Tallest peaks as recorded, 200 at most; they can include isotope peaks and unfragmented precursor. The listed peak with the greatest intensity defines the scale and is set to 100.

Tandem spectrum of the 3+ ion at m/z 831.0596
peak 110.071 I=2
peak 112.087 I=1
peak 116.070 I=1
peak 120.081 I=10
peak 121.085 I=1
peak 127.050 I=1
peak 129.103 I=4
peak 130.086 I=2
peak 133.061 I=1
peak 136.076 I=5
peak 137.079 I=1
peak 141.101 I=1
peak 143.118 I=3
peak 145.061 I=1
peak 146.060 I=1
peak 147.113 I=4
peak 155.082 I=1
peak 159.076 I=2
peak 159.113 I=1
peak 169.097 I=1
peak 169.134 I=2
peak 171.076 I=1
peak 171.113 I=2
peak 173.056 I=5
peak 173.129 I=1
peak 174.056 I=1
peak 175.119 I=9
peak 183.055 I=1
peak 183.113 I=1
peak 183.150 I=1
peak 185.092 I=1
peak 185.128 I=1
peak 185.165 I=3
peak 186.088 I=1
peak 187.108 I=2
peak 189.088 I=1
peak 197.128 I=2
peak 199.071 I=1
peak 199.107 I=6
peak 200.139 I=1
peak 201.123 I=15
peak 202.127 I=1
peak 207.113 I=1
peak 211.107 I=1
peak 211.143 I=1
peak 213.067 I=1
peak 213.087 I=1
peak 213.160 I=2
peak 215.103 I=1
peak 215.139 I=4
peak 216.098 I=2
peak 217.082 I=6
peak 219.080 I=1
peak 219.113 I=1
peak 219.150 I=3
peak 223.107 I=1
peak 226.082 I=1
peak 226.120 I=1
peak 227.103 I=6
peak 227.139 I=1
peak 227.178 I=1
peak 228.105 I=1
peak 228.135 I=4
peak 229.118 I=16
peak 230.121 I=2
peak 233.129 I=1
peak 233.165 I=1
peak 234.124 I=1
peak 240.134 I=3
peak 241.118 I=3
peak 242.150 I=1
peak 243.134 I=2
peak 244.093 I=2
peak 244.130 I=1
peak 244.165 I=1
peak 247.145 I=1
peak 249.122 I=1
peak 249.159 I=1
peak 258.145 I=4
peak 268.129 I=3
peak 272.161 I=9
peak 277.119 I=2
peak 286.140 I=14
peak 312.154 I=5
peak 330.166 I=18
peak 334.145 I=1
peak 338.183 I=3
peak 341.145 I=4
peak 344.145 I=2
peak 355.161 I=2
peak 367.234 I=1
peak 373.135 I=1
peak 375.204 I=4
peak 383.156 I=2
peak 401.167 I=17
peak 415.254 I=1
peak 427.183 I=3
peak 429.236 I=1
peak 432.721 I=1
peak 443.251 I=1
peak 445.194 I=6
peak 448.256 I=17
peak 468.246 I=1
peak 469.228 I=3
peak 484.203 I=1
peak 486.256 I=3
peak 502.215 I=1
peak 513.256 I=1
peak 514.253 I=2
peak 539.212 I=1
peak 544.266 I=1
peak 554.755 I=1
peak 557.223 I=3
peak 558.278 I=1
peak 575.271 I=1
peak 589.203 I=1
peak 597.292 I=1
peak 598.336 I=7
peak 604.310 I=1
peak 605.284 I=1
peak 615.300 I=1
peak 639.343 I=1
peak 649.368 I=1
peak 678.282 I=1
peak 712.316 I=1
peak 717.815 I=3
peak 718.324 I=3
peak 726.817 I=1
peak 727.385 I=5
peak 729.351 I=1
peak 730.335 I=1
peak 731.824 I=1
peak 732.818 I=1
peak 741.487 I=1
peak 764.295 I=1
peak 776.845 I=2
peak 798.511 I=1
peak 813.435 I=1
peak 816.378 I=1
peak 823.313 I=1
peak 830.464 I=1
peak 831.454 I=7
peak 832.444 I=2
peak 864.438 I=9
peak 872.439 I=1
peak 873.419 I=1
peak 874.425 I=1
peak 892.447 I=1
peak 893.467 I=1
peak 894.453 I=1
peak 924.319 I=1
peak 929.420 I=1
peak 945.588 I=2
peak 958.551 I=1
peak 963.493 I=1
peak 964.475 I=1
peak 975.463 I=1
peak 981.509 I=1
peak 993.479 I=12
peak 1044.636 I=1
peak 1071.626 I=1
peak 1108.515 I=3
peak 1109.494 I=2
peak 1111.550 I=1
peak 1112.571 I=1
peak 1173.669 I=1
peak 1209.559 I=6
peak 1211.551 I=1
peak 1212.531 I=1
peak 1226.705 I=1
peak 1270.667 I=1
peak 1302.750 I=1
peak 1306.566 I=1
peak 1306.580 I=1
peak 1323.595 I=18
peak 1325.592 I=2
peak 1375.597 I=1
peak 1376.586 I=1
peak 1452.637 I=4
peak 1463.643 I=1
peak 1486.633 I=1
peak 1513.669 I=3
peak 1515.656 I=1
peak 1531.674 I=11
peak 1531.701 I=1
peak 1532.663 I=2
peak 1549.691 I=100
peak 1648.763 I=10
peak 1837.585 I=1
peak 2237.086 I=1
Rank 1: DGLDLTDIVPENTDEHEFLYR
ID confidence: almost certain, 99%
Calculated monoisotopic mass: 2490.1551 Da
Precursor mass error: +0.8 ppm
Matched intensity: 71%
Backbone bonds with an ion: 18 of 20
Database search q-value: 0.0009
Stretches of unproven order: D1-G2, F18-L19
Assignments: 175.12 y1 | 338.18 y2 | 598.34 y4 | 727.39 y5 | 864.44 y6 | 432.72 y6^2 | 993.48 y7 | 1108.52 y8 | 554.76 y8^2 | 1209.56 y9 | 605.28 y9^2 | 1323.60 y10 | 1452.64 y11 | 726.82 y11^2 | 1549.69 y12 | 1648.76 y13 | 173.06 b2 | 286.14 b3 | 401.17 b4 | 514.25 b5 | 615.30 b6 | 730.34 b7 | 975.46 y7-18 | 1306.58 y10-17 | 717.82 y11-18^2 | 1531.67 y12-18 | 816.38 y13-17^2 | 268.13 b3-18 | 383.16 b4-18 | 597.29 b6-18 | 712.32 b7-18 | 145.06 a2 | 258.15 a3 | 486.26 a5 | 143.12 GL-28 internal | 169.13 VP-28 internal | 171.11 GL internal | 185.17 IV-28 internal | 189.09 TD-28 internal | 197.13 VP internal | 199.07 TD-18 internal | 199.11 PE-28 internal | 201.12 LD-28 internal | 213.16 IV internal | 215.14 LT internal | 216.10 NT internal | 217.08 TD internal | 226.08 EN-18 internal | 227.10 PE internal | 229.12 LD internal | 244.09 EN internal | 249.12 EF-28 internal | 277.12 EF internal | 312.15 DLT-18 internal | 330.17 DLT internal | 341.15 PEN internal | 429.24 TDIV internal | 443.25 LDLT internal | 445.19 DLTD internal | 557.22 PENTD internal | 110.07 H immonium | 112.09 R-17 immonium | 120.08 F immonium | 136.08 Y immonium | 121.09 F immonium 13C | 137.08 Y immonium 13C | 202.13 LD-28 internal 13C | 228.11 PE internal 13C | 230.12 LD internal 13C

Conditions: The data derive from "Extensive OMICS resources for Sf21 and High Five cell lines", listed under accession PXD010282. The study's record names Spodoptera frugiperda and Trichoplusia ni. Sample conditions: strain: Sf21; material: cells; extract: tryptic peptides, high pH reversed-phase prefractionated; method: MaxQuant Andromeda peak list, HCD FTMS. The digest was prepared with trypsin. The peak lists were processed by MaxQuant, which moves fragments of known charge to their 1+ m/z.